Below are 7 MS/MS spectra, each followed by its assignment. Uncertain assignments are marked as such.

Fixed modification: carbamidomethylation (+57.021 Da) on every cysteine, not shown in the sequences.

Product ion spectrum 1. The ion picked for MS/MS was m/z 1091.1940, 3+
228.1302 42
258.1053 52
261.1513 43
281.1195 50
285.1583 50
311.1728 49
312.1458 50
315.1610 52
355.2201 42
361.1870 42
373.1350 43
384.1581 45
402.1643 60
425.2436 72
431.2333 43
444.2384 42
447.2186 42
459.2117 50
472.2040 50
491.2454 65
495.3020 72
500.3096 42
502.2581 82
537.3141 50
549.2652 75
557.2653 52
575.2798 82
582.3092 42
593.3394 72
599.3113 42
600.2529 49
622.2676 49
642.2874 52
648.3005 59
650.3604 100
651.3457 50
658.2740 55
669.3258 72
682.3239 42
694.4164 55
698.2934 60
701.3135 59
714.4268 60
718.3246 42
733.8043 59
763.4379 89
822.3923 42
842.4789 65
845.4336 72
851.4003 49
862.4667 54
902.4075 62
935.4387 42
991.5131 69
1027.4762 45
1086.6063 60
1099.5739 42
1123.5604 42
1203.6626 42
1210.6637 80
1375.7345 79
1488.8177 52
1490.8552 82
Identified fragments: y5 (593.3394), y6 +G (650.3604), y7 +L (763.4379), y14 (1490.8552)
Peptide call: MFQSTAGSGGVQEDALMAVSTLVEVLGGEFLK 0.60

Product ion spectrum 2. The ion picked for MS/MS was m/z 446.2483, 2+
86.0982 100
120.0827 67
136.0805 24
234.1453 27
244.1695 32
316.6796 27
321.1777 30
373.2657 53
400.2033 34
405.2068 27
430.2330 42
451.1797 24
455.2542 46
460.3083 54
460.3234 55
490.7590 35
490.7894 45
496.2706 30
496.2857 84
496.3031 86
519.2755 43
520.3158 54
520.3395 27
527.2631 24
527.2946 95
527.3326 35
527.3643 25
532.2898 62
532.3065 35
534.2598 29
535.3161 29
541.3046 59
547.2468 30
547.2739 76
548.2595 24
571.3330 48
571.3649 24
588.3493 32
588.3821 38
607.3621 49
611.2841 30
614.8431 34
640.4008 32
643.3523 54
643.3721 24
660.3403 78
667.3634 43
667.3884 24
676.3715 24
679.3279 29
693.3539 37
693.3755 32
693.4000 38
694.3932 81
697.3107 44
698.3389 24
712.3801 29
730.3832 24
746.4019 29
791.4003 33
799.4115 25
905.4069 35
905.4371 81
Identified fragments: nothing assigned
Peptide call: none found

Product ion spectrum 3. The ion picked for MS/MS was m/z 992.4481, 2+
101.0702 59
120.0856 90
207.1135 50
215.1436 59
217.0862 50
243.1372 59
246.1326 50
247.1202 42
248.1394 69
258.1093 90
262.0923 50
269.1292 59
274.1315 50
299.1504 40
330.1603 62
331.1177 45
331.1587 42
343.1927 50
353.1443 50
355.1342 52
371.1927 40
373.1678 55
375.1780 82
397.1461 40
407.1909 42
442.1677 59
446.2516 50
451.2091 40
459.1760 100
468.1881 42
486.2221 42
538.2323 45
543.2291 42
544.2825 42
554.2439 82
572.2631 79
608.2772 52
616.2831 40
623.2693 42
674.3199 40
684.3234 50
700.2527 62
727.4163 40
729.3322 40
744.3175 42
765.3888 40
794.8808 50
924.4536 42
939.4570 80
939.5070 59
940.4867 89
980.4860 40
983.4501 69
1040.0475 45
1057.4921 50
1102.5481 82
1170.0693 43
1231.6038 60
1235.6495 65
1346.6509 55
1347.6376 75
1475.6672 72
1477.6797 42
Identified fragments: nothing assigned
Peptide call: no peptide assigned

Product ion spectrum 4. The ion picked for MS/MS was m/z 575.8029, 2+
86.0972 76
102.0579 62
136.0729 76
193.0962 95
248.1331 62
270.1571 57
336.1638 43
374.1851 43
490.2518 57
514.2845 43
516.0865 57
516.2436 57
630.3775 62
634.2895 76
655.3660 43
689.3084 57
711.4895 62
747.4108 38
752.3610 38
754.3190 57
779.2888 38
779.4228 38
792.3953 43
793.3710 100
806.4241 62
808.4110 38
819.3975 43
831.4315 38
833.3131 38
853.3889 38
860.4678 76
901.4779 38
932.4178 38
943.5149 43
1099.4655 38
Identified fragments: nothing assigned
Peptide call: no reliable match

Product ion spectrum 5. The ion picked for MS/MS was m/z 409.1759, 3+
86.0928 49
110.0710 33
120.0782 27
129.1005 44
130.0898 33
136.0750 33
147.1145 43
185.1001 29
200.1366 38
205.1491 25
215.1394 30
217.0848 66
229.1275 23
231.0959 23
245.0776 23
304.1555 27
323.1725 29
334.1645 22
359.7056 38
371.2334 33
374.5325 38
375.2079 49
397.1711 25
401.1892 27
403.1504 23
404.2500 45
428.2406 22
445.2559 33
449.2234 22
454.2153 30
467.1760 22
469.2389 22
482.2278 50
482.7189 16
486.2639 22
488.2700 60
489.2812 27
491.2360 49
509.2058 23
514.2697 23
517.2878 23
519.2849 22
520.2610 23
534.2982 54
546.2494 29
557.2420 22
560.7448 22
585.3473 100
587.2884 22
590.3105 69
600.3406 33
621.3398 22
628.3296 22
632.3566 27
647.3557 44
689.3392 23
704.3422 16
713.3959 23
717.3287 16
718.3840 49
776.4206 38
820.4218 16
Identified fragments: nothing assigned
Peptide call: unassigned

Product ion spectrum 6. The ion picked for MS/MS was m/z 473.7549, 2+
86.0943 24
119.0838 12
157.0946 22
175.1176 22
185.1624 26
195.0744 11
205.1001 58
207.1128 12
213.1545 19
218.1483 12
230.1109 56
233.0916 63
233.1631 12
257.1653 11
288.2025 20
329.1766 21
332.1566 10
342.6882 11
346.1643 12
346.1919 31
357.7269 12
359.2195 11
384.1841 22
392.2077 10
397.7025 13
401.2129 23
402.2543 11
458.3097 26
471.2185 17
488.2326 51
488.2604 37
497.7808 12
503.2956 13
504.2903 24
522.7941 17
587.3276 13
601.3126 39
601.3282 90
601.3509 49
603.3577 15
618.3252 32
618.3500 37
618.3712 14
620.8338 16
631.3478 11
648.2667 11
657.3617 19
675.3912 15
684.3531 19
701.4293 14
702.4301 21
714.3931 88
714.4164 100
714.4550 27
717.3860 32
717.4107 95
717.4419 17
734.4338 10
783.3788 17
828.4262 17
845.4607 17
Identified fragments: y1 +R (175.1176), y3 +PE (401.2129), y5 +IS (601.3282), y6 +I (714.4164), y7 +M (845.4607), b2 +TM (233.0916), y3-17 (384.1841), y4-17 (471.2185), y7-17 (828.4262), a2 (205.1001), L/I immonium (86.0943)
Peptide call: TMIISPER 0.75

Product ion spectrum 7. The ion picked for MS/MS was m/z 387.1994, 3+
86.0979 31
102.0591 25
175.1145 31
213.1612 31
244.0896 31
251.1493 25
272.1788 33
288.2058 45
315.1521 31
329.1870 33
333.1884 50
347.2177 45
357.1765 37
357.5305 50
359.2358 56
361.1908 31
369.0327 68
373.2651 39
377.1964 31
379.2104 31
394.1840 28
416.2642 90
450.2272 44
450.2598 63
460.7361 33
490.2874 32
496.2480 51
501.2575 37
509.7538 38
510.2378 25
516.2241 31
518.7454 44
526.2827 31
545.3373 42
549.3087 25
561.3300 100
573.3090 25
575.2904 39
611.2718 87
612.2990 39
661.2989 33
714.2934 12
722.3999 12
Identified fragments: y3 +ASR (333.1884), y4 +Y (496.2480), y5 +D (611.2718), b2 +HL (251.1493), b3 +Q (379.2104), b5 +AV (549.3087), b3-18 (361.1908), L/I immonium (86.0979)
Peptide call: HLQAVDYASR 0.90

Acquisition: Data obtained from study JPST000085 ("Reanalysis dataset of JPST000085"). The sample originates from Homo sapiens. Deep single-shot proteome profiling of a human induced pluripotent stem cell line using a two-meter monolithic silica C18 capillary column without prefractionation. There are no experimental groups; runs appear to be repeated analyses of three samples. The digestion used trypsin. Which instrument? TripleTOF 5600.